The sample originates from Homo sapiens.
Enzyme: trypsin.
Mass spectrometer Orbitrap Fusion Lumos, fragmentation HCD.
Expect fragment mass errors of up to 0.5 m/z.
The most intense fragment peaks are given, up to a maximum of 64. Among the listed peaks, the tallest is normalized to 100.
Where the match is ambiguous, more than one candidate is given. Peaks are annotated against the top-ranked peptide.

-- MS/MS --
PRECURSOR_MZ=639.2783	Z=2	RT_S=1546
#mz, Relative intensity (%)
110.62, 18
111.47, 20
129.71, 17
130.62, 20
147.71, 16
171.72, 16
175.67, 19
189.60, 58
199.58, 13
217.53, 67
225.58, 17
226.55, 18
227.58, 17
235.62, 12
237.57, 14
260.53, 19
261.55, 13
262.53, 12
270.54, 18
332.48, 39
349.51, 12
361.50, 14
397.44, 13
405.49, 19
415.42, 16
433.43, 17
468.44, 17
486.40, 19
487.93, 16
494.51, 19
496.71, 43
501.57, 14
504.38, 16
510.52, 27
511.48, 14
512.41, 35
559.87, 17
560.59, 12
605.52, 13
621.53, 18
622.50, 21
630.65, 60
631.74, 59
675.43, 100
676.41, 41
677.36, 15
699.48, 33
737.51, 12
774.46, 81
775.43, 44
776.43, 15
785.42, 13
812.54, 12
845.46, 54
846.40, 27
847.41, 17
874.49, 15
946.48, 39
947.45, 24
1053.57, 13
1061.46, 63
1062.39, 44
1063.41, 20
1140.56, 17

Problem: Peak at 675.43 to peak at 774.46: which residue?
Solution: Delta = 99.03; match: valine (V) (residue mass 99.07).

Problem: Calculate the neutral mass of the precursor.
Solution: The expression (m/z − 1.00728) × 2 evaluates to 1276.542 Da.

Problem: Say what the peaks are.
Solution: 349.51 -> y3 +CAR | 512.41 -> y4 +Y | 675.43 -> y5 +Y | 774.46 -> y6 +V | 845.46 -> y7 +A | 946.48 -> y8 +T | 1061.46 -> y9 +D | 433.43 -> b4 | 504.38 -> b5 +A | 486.40 -> b5-H2O | 630.65 -> prec-H2O++ | 676.41 -> y5 isotope | 775.43 -> y6 isotope | 846.40 -> y7 isotope | 947.45 -> y8 isotope | 1062.39 -> y9 isotope

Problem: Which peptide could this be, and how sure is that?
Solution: SEDTAVYYCAR (confident, 99%)

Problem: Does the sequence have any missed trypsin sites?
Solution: No missed cleavages.

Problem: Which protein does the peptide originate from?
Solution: Immunoglobulin heavy variable 1-69D (IGHV1-69D, A0A0B4J2H0), residues 107 to 117; it is shared, with other genes numbering 4.